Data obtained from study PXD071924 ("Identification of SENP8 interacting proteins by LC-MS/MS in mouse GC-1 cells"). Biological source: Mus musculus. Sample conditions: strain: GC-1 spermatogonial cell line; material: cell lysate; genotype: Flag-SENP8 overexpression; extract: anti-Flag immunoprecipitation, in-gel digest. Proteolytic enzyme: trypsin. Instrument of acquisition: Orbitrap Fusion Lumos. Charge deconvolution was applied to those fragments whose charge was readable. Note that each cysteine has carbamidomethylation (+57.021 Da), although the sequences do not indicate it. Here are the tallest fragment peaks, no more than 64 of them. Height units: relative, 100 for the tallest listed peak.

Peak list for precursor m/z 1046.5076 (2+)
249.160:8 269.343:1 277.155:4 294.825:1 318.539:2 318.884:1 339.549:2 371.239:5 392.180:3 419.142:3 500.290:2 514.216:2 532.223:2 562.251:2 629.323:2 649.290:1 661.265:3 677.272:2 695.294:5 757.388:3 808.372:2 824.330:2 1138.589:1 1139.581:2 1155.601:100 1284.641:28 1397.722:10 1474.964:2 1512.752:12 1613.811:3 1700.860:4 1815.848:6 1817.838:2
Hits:
#1 YIDSTDLEPSTLQEEPVR | 99%
Molecular formula: C90H142N22O35; Monoisotopic mass: 2091.0008 Da; Mass error: -0.1 ppm; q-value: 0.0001; Neutral mass: 2091.001 Da
Peak labels:
249.160 8 a2
269.343 1 n/a
277.155 4 b2
294.825 1 n/a
318.539 2 n/a
318.884 1 n/a
339.549 2 n/a
371.239 5 y3
392.180 3 b3
419.142 3 int DSTD
500.290 2 y4
514.216 2 n/a
532.223 2 n/a
562.251 2 b5-H2O
629.323 2 y5
649.290 1 n/a
661.265 3 n/a
677.272 2 b6-H2O
695.294 5 b6
757.388 3 y6
808.372 2 b7
824.330 2 n/a
1138.589 1 y10-NH3
1139.581 2 n/a
1155.601 100 y10
1284.641 28 y11
1397.722 10 y12
1474.964 2 n/a
1512.752 12 y13
1613.811 3 y14
1700.860 4 y15
1815.848 6 y16
1817.838 2 n/a